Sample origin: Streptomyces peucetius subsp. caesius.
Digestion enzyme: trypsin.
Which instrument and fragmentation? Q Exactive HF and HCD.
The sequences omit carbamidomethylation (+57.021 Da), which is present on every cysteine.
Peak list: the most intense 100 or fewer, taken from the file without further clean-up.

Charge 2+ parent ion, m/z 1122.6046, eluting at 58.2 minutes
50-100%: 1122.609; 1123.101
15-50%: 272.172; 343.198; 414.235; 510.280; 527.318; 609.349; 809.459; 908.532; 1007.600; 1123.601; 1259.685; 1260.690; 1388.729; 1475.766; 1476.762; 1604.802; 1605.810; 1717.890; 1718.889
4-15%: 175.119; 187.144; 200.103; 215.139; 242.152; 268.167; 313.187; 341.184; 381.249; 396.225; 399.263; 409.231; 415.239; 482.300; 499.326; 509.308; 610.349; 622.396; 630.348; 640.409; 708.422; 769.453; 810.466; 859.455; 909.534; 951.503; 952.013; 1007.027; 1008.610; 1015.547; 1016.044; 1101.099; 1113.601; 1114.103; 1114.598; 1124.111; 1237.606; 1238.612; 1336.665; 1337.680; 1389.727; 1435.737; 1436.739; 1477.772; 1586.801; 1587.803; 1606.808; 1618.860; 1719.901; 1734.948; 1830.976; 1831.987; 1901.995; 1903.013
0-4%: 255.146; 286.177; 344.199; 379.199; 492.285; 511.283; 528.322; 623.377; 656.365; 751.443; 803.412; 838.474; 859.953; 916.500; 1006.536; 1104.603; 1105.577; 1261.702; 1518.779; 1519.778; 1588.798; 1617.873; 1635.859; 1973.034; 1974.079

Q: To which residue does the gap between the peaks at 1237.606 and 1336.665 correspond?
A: The residue matching the gap of 99.059 is valine (V), residue mass 99.068.

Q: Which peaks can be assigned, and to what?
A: 175.119: y1 | 187.144: a2 | 200.103: internal-QA | 215.139: b2 | 242.152: internal-LQ | 255.146: y2-NH3 | 272.172: y2 | 313.187: internal-LQA | 343.198: b3 | 344.199: b3 iso1 | 396.225: b4-H2O | 399.263: internal-VVTV | 409.231: y3 | 414.235: b4 | 415.239: b4 iso1 | 499.326: a5 | 509.308: b5-H2O | 510.280: y4 | 511.283: y4 iso1 | 527.318: b5 | 528.322: b5 iso1 | 609.349: y5 | 610.349: y5 iso1 | 622.396: b6-H2O | 623.377: b6-NH3 | 630.348: y11++ | 640.409: b6 | 708.422: y6 | 751.443: b7-H2O | 769.453: b7 | 809.459: y7 | 810.466: y7 iso1 | 838.474: b8-H2O | 859.455: y15++ | 859.953: y15++ iso1 | 908.532: y8 | 909.534: y8 iso1 | 951.503: y17++ | 1006.536: y18-H2O++ | 1007.027: y18-NH3++ | 1007.600: y9 | 1008.610: y9 iso1 | 1015.547: y18++ | 1016.044: y18++ iso1 | 1104.603: y10-H2O | 1113.601: precursor-H2O++ | 1114.103: precursor-H2O++ iso1 | 1114.598: precursor-H2O++ iso2 | 1122.609: precursor++ | 1237.606: b11 | 1238.612: b11 iso1 | 1259.685: y11 | 1260.690: y11 iso1 | 1261.702: y11 iso2 | 1336.665: b12 | 1337.680: b12 iso1 | 1388.729: y12 | 1389.727: y12 iso1 | 1435.737: b13 | 1436.739: b13 iso1 | 1475.766: y13 | 1476.762: y13 iso1 | 1477.772: y13 iso2 | 1518.779: b14-H2O | 1519.778: b14-H2O iso1 | 1586.801: y14-H2O | 1587.803: y14-H2O iso1 | 1588.798: y14-H2O iso2 | 1604.802: y14 | 1605.810: y14 iso1 | 1606.808: y14 iso2 | 1635.859: b15 | 1717.890: y15 | 1718.889: y15 iso1 | 1719.901: y15 iso2 | 1734.948: b16 | 1830.976: y16 | 1831.987: y16 iso1 | 1901.995: y17 | 1903.013: y17 iso1 | 1973.034: b18

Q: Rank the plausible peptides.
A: TLQALLESEHDVVTVVTHPR, near certain, 99%

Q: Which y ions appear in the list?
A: y1, y2, y3, y4, y5, y6, y7, y8, y9, y11, y12, y13, y14, y15, y16, y17 and y18.